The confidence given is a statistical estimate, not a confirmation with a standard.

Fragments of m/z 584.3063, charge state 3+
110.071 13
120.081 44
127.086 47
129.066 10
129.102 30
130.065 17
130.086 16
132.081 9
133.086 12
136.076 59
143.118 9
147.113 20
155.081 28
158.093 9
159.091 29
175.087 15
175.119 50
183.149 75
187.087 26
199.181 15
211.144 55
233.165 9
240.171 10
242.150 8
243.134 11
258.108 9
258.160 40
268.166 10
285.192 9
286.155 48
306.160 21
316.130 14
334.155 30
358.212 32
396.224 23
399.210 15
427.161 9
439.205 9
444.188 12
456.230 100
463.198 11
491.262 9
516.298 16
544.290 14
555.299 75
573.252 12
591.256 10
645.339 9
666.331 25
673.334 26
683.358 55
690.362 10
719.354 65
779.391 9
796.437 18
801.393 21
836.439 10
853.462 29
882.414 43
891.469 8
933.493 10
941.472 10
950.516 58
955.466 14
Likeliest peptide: PLFWEQPGLQVGSHR
Estimated probability: 99%
Calculated monoisotopic mass: 1749.8951 Da; Mass error: +1.1 ppm; Cleavages seen: 12 of 14; Organism: Homo sapiens
Fragment assignments:
- 110.07: immonium H
- 120.08: immonium F
- 127.09: PG-28 internal
- 155.08: PG internal
- 158.09: y1-17
- 159.09: immonium W
- 175.12: y1
- 183.15: a2
- 211.14: b2
- 242.15: LQ internal
- 258.11: EQ internal
- 268.17: PGL internal
- 306.16: FW-28 internal
- 316.13: WE internal
- 334.16: FW internal
- 358.21: b3
- 396.22: QPGL internal
- 399.21: y3
- 439.21: y4-17
- 444.19: WEQ internal
- 456.23: y4
- 463.20: FWE internal
- 516.30: a4
- 544.29: b4
- 555.30: y5
- 591.26: FWEQ internal
- 645.34: a5
- 666.33: y6-17
- 673.33: b5
- 683.36: y6
- 796.44: y7
- 801.39: b6
- 836.44: y8-17
- 853.46: y8
- 933.49: y9-17
- 950.52: y9
- 955.47: b8

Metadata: Organism(s): Homo sapiens. Experimental condition: clinical group: histologically normal; time: adult; material: frontal cortex; extract: SDS-PAGE gel protein fractionation; method: gel fractionation, LTQ Orbitrap Elite; fraction: 05. Fragment ions were generated by HCD.